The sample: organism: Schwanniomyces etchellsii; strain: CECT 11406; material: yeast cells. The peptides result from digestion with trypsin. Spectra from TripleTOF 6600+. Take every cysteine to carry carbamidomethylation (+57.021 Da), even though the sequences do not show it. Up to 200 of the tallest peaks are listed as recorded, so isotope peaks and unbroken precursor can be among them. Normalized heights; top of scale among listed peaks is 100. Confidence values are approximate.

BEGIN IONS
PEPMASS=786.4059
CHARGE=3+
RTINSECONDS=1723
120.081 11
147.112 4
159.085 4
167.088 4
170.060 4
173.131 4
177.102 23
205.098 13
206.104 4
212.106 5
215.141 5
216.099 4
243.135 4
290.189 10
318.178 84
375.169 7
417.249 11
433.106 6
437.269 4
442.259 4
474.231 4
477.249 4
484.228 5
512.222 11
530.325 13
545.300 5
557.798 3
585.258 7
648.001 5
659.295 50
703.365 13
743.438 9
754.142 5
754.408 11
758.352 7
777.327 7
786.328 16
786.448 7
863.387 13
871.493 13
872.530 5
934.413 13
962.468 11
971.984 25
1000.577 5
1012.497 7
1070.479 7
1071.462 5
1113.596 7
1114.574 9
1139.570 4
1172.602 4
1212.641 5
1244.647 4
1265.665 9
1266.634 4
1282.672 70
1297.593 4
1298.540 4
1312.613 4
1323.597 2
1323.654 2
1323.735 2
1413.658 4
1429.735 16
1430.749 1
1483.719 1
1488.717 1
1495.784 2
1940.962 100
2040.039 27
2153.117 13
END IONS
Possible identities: {"GFIVPNYHFPANEQNVEILR": "almost certain"}
Modifications: none
Monoisotopic mass: 2356.1964 Da
Precursor mass error: -0.2 ppm
Matched intensity: 66%
Stretches of unproven order: G1-F2, P5-H8, N12-E13, N15-V16, E17-R20
Peak labels: 1940.962 = y16+; 318.178 = b3+; 1282.672 = y11+; 659.295 = int(PNYHF); 2040.039 = y17+; 177.102 = a2+; 1429.735 = y12+; 871.493 = y7+; 205.098 = b2+; 530.325 = y4+; 2153.117 = y18+; 120.081 = F immonium; 417.249 = b4+; 512.222 = int(PNYH); 962.468 = y16-NH3++; 290.189 = a3+; 743.438 = y6+; 1114.574 = y9+; 1265.665 = y11-NH3+; 215.141 = int(EI-CO); 206.104 = b2+ 13C; 243.135 = int(EI); 474.231 = int(VPNY); 1172.602 = b10+; 557.798 = y9++; 1430.749 = y12+ 13C